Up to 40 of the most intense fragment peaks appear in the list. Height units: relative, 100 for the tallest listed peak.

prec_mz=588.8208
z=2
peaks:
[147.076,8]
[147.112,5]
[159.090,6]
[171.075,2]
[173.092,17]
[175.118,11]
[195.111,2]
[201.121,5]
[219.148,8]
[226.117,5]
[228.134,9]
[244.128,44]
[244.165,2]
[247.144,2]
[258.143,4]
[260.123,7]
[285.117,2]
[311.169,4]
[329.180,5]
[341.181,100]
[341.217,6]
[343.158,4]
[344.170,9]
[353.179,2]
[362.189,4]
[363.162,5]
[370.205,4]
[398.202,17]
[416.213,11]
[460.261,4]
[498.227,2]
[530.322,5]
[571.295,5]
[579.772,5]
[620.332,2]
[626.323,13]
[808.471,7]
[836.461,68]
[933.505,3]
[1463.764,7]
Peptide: KPTQGNPLPPQ
Posterior probability: 98%
PTMs: none
Molecular formula: C52H85N15O16
Calculated monoisotopic mass: 1175.6299 Da
Precursor mass error: -2.4 ppm
Neutral mass: 1175.627 Da
Cleavage: one end was not made by the enzyme
Assigned peaks:
147.076 y1+
244.128 y2+
341.181 y3+
626.323 b6+
362.189 b7++
836.461 b8+
933.505 b9+
226.117 y2-H2O+
808.471 a8+
195.111 int(PP)
498.227 int(PTQGN)

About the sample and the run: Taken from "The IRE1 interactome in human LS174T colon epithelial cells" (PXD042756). The sample comes from Homo sapiens. The sample: strain: LS174T; material: colon epithelial cell line. Protease: trypsin. Spectrometer: Q Exactive. Multiply charged fragments may be listed at their singly charged m/z, since the data were charge-deconvoluted.